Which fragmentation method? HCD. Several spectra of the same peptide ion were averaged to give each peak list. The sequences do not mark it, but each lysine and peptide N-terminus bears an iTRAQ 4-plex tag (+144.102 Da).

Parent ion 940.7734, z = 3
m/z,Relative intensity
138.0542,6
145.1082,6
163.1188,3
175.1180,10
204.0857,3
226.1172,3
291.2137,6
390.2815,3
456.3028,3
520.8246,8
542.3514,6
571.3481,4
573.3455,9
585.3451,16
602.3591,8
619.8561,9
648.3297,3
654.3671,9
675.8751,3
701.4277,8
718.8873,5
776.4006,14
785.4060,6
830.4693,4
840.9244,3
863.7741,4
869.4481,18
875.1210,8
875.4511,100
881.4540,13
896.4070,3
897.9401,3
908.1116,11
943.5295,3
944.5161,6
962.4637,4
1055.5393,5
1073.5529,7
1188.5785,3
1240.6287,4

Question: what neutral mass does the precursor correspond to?
By the relation M = (m/z − 1.00728) × 3, M is 2819.298 Da.

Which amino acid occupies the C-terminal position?
R (arginine).

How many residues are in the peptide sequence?
The peptide is 20 residues long.

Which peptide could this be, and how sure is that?
LQRPKEES[Phospho]S[Phospho]EDENEVSNILR 0.99

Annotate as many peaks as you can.
- 175.1180: y1 +R
- 602.3591: y5
- 701.4277: y6 +V
- 830.4693: y7 +E
- 944.5161: y8 +N
- 1073.5529: y9 +E
- 1188.5785: y10 +D
- 542.3514: b3 +LQR
- 456.3028: b5(2+) +PK
- 520.8246: b6(2+) +E
- 585.3451: b7(2+) +E
- 1055.5393: y9-H2O
- 619.8561: b8-H3PO4(2+)
- 908.1116: precursor-H3PO4(3+)
- 145.1082: cleaved tag